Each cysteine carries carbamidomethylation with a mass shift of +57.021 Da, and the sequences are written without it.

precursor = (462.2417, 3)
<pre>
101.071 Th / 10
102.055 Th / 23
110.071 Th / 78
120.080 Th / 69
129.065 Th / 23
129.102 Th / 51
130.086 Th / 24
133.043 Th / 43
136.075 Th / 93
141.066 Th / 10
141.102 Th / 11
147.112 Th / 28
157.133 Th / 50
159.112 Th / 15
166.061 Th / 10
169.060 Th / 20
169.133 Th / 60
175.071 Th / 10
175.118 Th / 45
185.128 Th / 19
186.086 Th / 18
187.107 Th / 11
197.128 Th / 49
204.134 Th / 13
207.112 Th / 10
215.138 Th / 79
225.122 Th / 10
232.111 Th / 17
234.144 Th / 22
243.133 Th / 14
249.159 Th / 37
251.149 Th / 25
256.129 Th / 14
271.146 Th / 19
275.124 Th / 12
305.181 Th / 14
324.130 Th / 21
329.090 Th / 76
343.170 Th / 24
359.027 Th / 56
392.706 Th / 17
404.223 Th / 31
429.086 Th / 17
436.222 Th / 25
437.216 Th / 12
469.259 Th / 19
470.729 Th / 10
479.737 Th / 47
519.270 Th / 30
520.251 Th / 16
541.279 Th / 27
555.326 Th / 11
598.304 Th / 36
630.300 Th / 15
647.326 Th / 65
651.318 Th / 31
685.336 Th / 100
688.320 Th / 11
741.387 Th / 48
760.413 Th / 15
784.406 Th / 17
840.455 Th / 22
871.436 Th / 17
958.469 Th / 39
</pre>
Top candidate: EIAISSVSGHGTAR
Confidence in the match: very high, 99%
Other candidates: none in contention
Molecular formula: C57H97N19O21 | Theoretical neutral mass: 1383.7106 Da | Precursor mass error: -5.3 ppm | Matched intensity: 34% | Neutral mass: 1383.703 Da | Order not fixed by the main ion series: E1-I2, A3-I4, G11-A13
Peak identities:
<pre>
101.071 Th / 10 unknown
102.055 Th / 23 a1
110.071 Th / 78 imm H
120.080 Th / 69 unknown
129.065 Th / 23 unknown
129.102 Th / 51 unknown
130.086 Th / 24 unknown
133.043 Th / 43 unknown
136.075 Th / 93 unknown
141.066 Th / 10 unknown
141.102 Th / 11 unknown
147.112 Th / 28 unknown
157.133 Th / 50 unknown
159.112 Th / 15 unknown
166.061 Th / 10 unknown
169.060 Th / 20 unknown
169.133 Th / 60 unknown
175.071 Th / 10 unknown
175.118 Th / 45 y1
185.128 Th / 19 unknown
186.086 Th / 18 unknown
187.107 Th / 11 unknown
197.128 Th / 49 unknown
204.134 Th / 13 unknown
207.112 Th / 10 unknown
215.138 Th / 79 a2
225.122 Th / 10 b2-H2O
232.111 Th / 17 unknown
234.144 Th / 22 unknown
243.133 Th / 14 b2
249.159 Th / 37 unknown
251.149 Th / 25 unknown
256.129 Th / 14 unknown
271.146 Th / 19 y5++
275.124 Th / 12 unknown
305.181 Th / 14 unknown
324.130 Th / 21 unknown
329.090 Th / 76 unknown
343.170 Th / 24 y7++
359.027 Th / 56 unknown
392.706 Th / 17 y8++
404.223 Th / 31 y4
429.086 Th / 17 unknown
436.222 Th / 25 y9++
437.216 Th / 12 unknown
469.259 Th / 19 unknown
470.729 Th / 10 y10-H2O++
479.737 Th / 47 y10++
519.270 Th / 30 unknown
520.251 Th / 16 unknown
541.279 Th / 27 y5
555.326 Th / 11 unknown
598.304 Th / 36 y6
630.300 Th / 15 unknown
647.326 Th / 65 unknown
651.318 Th / 31 unknown
685.336 Th / 100 y7
688.320 Th / 11 unknown
741.387 Th / 48 unknown
760.413 Th / 15 unknown
784.406 Th / 17 y8
840.455 Th / 22 unknown
871.436 Th / 17 y9
958.469 Th / 39 y10
</pre>

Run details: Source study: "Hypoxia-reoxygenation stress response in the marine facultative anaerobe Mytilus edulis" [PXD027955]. The sample analysed here came from Mytilus edulis. Recorded for this sample: material: digestive gland mitochondria; extract: phosphoprotein enrichment; treatment: hypoxia-reoxygenation (10 min anoxia, 15 min reoxygenation). Cleavage enzyme: trypsin. Instrument used: Q Exactive.